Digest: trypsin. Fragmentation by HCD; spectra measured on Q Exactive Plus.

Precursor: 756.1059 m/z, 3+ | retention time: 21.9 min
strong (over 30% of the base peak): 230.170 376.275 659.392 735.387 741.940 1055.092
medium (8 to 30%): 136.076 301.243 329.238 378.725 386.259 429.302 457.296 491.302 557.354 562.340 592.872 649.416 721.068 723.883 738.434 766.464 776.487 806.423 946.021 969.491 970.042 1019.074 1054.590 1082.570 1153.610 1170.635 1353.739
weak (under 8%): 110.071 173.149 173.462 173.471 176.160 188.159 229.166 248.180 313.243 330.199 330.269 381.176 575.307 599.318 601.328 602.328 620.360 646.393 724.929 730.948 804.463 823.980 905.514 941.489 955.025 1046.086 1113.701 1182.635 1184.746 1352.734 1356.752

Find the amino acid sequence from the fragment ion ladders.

The precursor has m/z 756.1059 and charge 3+, which gives a neutral mass of 2265.296 Da.

y ladder, starting at 19.018 for water plus a proton, read from the C-terminus:
y1 376.275: +357.257 = K(+229.16)
y2 491.302: +115.027 = D
y3 562.340: +71.038 = A
y4 659.392: +97.052 = P
y6 1113.701: +454.309 = a gap consistent with K(+229.16) + P
y7 1184.746: +71.045 = A
Step from the last y ion to MH+: 1081.56 = residues left unassigned

b series from the N-terminal end, starting value H+ (1.007):
b1 329.238: +328.231 = V with the terminal +229.16
b2 386.259: +57.021 = G
b3 457.296: +71.037 = A
b4 620.360: +163.064 = Y
b5 735.387: +115.027 = D
b6 806.423: +71.036 = A
b7 969.491: +163.068 = Y
b8 1082.570: +113.079 = L/I
b9 1153.610: +71.040 = A

Partial sequence: (+229.16)-VGAYDAYLA[454.309 Da]PADK(+229.16). L = Leu or Ile.

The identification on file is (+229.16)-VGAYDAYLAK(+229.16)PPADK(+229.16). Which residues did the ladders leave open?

K(+229.16)P weighs 454.311, for the gap of 454.309.
The whole peptide comes to 2265.298 Da, against 2265.296 measured.

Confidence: confident
What each peak is:
- 136.076: imm(Y)
- 230.170: cleaved tag
- 301.243: a1
- 329.238: b1
- 330.199: y4 2+
- 376.275: y1
- 378.725: y5 2+
- 381.176: int. PPAD
- 386.259: b2
- 429.302: a3
- 457.296: b3
- 491.302: y2
- 557.354: y6 2+
- 562.340: y3
- 592.872: y7 2+
- 620.360: b4
- 649.416: y8 2+
- 659.392: y4
- 730.948: y9 2+
- 735.387: b5
- 738.434: y5-H2O
- 766.464: y10 2+
- 804.463: b11 2+
- 806.423: b6
- 823.980: y11 2+
- 905.514: y12 2+
- 941.489: a7
- 946.021: b14 2+
- 969.491: b7
- 1082.570: b8
- 1113.701: y6
- 1153.610: b9
- 1184.746: y7